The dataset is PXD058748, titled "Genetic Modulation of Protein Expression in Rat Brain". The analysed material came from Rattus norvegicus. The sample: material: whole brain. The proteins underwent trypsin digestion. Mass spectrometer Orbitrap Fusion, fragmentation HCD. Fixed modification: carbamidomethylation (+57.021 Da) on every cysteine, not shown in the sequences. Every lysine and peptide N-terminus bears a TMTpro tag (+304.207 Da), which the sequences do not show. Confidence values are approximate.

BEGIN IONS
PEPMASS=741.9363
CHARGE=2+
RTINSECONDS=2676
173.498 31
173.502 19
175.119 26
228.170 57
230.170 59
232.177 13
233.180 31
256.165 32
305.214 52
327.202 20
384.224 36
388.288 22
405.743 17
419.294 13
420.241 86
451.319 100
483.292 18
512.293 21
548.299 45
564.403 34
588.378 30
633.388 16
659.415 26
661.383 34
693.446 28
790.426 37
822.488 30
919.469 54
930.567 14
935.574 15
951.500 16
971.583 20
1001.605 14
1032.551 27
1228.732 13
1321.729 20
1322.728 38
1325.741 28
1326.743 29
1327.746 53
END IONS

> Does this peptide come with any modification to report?
No, none to report.

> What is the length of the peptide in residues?
7 residues.

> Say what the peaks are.
  305.214 cleaved tag
  420.241 b1
  451.319 y1
  548.299 b2
  564.403 y2
  633.388 a3
  661.383 b3
  693.446 y3
  790.426 b4
  822.488 y4
  919.469 b5
  935.574 y5
  1032.551 b6

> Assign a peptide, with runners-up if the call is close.
DQIEELK - firm

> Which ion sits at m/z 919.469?
Peak at m/z 919.469, assigned b5: the first 5 residues (DQIEE), charge 1+.

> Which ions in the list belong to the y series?
y1, y2, y3, y4 and y5.

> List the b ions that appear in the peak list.
b1, b2, b3, b4, b5 and b6.